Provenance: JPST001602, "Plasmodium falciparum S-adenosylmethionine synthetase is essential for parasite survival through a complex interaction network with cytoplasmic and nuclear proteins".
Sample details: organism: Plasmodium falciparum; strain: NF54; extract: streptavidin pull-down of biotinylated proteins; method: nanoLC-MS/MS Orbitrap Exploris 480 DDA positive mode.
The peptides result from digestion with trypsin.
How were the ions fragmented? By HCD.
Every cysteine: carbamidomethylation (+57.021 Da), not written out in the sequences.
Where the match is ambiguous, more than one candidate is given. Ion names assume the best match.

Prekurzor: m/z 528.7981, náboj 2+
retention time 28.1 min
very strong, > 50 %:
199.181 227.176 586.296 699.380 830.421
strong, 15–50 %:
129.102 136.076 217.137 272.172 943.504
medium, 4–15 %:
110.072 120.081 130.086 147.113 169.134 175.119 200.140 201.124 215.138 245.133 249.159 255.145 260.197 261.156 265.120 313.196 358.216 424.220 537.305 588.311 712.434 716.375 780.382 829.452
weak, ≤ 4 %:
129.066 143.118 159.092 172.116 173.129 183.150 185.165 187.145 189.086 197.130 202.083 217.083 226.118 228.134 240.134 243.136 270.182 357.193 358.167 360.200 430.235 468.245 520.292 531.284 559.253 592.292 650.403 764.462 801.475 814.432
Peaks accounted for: 830.421 is y7, 199.181 is a2, 586.296 is y5, 227.176 is b2, 699.380 is y6, 272.172 is y2, 943.504 is y8, 217.137 is LM-CO internal, 255.145 is y2-NH3, 358.216 is b3, 175.119 is y1, 245.133 is LM internal
Putative peptide: ILMLGQEPR
P(correct): 0.99
Modified residues: none
Precursor mass error: +1.8 ppm
Share of listed intensity explained: 64%
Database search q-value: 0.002
Observed mass: 1055.582 Da
Order taken from the database: G5-E7